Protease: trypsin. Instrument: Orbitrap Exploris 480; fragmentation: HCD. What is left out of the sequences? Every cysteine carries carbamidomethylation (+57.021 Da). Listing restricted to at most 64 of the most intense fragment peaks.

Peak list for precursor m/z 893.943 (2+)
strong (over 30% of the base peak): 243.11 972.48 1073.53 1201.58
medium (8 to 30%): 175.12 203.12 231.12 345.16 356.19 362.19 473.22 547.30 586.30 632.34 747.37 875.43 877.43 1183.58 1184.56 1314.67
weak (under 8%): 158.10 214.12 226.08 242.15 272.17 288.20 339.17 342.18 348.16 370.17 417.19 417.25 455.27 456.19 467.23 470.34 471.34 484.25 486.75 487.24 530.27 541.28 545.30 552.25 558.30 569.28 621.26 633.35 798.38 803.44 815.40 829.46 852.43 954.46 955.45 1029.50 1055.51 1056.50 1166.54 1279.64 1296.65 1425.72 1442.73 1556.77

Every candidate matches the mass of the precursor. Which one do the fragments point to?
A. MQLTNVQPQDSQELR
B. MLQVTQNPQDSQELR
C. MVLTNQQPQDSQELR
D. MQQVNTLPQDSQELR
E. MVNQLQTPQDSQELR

E, peptide MVNQLQTPQDSQELR. Matched ions (b and y): 10 for A, 10 for B, 12 for C, 11 for D and 18 for E.

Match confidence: 99%
Ions assigned: y8 = 972.48; y9 = 1073.53; y10 = 1201.58; internal NQ = 243.11; y11 = 1314.67; y10-NH3 = 1184.56; y5 = 632.34; b4 = 473.22; y1 = 175.12; a2 = 203.12; b2 = 231.12; y10-H2O = 1183.58; b5 = 586.30; internal NQL = 356.19; b3 = 345.16; y7 = 875.43; y6 = 747.37; y2 = 288.20; internal VNQ = 342.18; y13 = 1556.77; y12 = 1442.73; y8-NH3 = 955.45; b5-NH3 = 569.28; y8++ = 486.75; b7-NH3 = 798.38; internal QL = 242.15; y9-H2O = 1055.51; internal VN = 214.12; internal NQLQ = 484.25; b4-NH3 = 456.19; y9-NH3 = 1056.50; y11-H2O = 1296.65; y8-H2O = 954.46; y4 = 545.30; y3 = 417.25